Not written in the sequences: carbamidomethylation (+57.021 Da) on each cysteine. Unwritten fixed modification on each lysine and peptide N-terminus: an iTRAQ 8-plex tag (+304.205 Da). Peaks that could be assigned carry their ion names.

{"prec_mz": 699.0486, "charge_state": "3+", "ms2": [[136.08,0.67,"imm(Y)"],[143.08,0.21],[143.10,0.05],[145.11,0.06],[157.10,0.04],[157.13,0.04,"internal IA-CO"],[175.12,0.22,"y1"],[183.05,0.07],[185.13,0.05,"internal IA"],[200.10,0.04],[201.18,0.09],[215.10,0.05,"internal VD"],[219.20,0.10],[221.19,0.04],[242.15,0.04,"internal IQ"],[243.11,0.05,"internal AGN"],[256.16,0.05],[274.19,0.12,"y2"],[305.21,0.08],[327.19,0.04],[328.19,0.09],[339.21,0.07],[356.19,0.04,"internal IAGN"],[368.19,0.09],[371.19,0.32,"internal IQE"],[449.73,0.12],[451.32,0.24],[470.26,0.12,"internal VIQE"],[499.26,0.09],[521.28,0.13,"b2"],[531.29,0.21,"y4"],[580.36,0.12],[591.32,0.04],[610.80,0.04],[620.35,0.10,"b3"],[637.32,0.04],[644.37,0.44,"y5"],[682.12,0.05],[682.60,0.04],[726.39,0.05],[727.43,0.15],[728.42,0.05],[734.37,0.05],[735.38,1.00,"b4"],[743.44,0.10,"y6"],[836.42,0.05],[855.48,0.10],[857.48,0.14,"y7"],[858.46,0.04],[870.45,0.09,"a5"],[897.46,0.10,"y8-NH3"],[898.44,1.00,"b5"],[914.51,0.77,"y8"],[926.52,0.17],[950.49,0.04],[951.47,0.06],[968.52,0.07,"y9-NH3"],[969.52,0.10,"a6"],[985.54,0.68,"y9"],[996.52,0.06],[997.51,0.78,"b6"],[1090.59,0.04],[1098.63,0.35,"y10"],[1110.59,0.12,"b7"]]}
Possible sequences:
* SEVDYVIAGNVIQEVR (0.99)
Precursor error: -1.2 ppm
Explained intensity: 74%
Bond coverage: 13 of 15
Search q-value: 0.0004
Protein match: acetyl-CoA C-acyltransferase (PTTT1_LOCUS8188, A0A8J9SFU2)
Residues: 77-92
Protein's organism: Phaeodactylum tricornutum
Precursor neutral mass: 2094.124 Da
Residues whose order the peaks leave open: S1-E2, Q13-E14

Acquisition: The sample was sourced from Phaeodactylum tricornutum. Sample details: material: cells. Enzyme: trypsin. The instrument was LTQ Orbitrap Velos.